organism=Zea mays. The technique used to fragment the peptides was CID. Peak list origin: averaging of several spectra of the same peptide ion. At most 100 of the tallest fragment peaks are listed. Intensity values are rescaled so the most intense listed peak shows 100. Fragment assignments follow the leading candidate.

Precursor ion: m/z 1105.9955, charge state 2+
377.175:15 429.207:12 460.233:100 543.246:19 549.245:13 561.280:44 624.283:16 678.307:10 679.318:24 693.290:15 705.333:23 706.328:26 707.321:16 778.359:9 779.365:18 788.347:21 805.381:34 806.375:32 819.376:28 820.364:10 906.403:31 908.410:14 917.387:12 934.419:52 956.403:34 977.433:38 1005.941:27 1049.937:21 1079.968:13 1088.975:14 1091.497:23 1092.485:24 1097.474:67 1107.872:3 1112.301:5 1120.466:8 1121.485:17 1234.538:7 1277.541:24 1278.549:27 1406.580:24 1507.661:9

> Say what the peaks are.
460.233 = y4, 561.280 = y5, 705.333 = y7, 819.376 = y8, 906.403 = y9, 977.433 = y10, 1091.497 = y11, 1277.541 = y13, 1406.580 = y14, 956.403 = y18^2+, 429.207 = b3, 543.246 = b4, 805.381 = b6, 934.419 = b7, 1120.466 = b9, 1234.538 = b10, 788.347 = b6-NH3, 917.387 = b7-NH3, 1092.485 = a9, 1097.474 = parent-NH3^2+, 377.175 = internal NYV, 806.375 = b6 isotope, 1278.549 = y13 isotope

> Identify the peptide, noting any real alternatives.
IWENYVEGENASNGSTPESK 0.99